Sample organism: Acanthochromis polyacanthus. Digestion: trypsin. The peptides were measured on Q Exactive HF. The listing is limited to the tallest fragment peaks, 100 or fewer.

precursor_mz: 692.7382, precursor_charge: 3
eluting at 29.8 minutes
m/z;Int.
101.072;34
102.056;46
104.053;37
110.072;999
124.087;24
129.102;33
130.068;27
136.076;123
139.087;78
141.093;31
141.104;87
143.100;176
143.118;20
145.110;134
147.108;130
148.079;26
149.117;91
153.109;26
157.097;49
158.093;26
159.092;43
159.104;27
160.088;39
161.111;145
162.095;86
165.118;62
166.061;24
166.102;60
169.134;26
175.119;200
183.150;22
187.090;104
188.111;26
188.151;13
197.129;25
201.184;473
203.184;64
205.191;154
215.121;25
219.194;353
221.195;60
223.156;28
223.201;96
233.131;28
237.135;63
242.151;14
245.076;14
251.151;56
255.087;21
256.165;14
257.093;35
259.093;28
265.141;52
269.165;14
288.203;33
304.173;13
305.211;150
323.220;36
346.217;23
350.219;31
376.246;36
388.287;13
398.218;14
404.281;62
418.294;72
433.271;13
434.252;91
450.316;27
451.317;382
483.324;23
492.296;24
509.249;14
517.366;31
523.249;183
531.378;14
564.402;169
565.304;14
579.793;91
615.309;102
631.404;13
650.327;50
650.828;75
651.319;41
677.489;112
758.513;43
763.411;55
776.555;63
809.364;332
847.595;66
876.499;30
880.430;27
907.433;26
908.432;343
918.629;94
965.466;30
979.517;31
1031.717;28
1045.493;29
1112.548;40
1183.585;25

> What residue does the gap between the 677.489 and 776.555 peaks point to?
The residue mass of valine (V) is 99.068, which matches the gap of 99.066.

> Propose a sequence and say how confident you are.
(itraq8)-EMEDVHLAAVILK(itraq8), high, 99%

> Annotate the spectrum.
Imm-E (102.056), Imm-M (104.053), Imm-H (110.072), int(HL-CO) (223.156), int(VH) (237.135), int(AAV) (242.151), int(ED) (245.076), int(HL) (251.151), int(LAA) (256.165), whole tag (305.211), int(VHL) (350.219), b1 (434.252), y1 (451.317), b6 2+ (523.249), y2 (564.402), b2 (565.304), b7 2+ (579.793), b8 2+ (615.309), b9 2+ (650.828), y3 (677.489), y4 (776.555), b4 (809.364), y5 (847.595), b5 (908.432), y6 (918.629), y7 (1031.717), b6 (1045.493)

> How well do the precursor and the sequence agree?
Using the theoretical m/z of 692.7376, one obtains an error of +0.8 ppm.

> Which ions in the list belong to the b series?
b1, b2, b4, b5, b6, b7, b8 and b9.

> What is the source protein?
Rho GTPase activating protein 1 (A0A3Q1HYN4), residues 371 to 383; number of other genes with the same peptide: 2.